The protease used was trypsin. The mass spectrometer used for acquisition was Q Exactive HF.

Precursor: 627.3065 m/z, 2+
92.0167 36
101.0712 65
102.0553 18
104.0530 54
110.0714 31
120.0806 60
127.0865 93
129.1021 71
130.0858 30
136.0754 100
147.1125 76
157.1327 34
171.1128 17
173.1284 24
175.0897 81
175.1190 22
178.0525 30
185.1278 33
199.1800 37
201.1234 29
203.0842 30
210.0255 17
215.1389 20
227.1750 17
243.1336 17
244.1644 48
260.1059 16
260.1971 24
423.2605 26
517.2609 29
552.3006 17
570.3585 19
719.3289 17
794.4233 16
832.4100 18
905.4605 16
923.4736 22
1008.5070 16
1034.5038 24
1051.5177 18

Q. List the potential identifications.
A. AMQEELEYLK
Conf.: 99%

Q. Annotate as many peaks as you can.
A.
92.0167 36 ?
101.0712 65 Q immonium
102.0553 18 E immonium
104.0530 54 M immonium
110.0714 31 ?
120.0806 60 ?
127.0865 93 ?
129.1021 71 y1-18
130.0858 30 y1-17
136.0754 100 Y immonium
147.1125 76 y1
157.1327 34 ?
171.1128 17 ?
173.1284 24 ?
175.0897 81 a2
175.1190 22 ?
178.0525 30 ?
185.1278 33 ?
199.1800 37 ?
201.1234 29 ?
203.0842 30 b2
210.0255 17 ?
215.1389 20 int EL-28
227.1750 17 ?
243.1336 17 int EL
244.1644 48 ?
260.1059 16 int MQ
260.1971 24 y2
423.2605 26 y3
517.2609 29 y8-18(2+)
552.3006 17 y4
570.3585 19 ?
719.3289 17 ?
794.4233 16 y6
832.4100 18 ?
905.4605 16 y7-18
923.4736 22 y7
1008.5070 16 ?
1034.5038 24 y8-17
1051.5177 18 y8

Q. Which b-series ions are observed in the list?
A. b2.